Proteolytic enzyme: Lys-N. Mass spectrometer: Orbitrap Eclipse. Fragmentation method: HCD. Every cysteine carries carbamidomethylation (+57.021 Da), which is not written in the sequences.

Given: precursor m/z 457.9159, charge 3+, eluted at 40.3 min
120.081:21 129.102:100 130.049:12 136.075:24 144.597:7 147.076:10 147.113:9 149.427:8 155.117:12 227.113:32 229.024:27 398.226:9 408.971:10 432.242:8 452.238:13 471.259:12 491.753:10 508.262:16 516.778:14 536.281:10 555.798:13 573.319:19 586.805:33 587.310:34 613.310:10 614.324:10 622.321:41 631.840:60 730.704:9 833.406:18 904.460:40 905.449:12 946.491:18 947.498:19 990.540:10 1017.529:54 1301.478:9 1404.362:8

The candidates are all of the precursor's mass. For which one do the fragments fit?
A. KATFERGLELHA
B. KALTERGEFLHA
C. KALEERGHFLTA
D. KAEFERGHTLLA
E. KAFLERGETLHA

KATFERGLELHA, choice A. Looking at matched b and y ions, we get 7 for A, 5 for B, 2 for C, 2 for D and 5 for E.

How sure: 0.99
Interpreted peaks:
- imm F, 120.081
- y2+, 227.113
- y7++, 398.226
- p-NH3+++, 452.238
- b9-NH3++, 508.262
- b9++, 516.778
- y9++, 536.281
- b10++, 573.319
- y10++, 586.805
- y10++ iso1, 587.310
- y11++, 622.321